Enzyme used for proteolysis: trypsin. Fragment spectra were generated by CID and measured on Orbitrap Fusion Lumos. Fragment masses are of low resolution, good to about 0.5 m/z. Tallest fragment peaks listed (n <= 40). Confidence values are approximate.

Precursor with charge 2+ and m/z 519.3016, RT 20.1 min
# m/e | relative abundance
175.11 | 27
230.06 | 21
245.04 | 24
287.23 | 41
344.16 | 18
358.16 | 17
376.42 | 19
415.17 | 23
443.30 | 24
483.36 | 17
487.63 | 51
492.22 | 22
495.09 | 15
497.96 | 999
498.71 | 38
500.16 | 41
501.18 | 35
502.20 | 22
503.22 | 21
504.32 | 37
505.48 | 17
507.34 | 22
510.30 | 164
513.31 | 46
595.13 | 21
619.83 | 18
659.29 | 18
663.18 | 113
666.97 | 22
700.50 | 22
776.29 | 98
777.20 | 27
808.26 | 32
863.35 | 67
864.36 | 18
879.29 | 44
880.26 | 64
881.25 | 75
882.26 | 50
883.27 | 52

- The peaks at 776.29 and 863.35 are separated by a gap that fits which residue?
  Gap: 87.06 | Match: serine (S) | Residue mass: 87.03

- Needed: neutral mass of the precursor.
  1036.589 Da, where the mass equals 2 times (m/z − 1.00728).

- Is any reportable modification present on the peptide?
  Yes; a TMT 6/10/11-plex tag on the N-terminus.

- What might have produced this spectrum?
  [TMT6plex]-GGVGYLSR
Reliability: confident, 99%

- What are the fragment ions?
  175.11 is y1, 245.04 is y2-NH3, 287.23 is b1, 415.17 is a3, 443.30 is b3, 500.16 is b4, 510.30 is parent-H2O(2+), 595.13 is y5, 663.18 is b5, 776.29 is b6, 777.20 is b6 iso1, 863.35 is b7, 864.36 is b7 iso1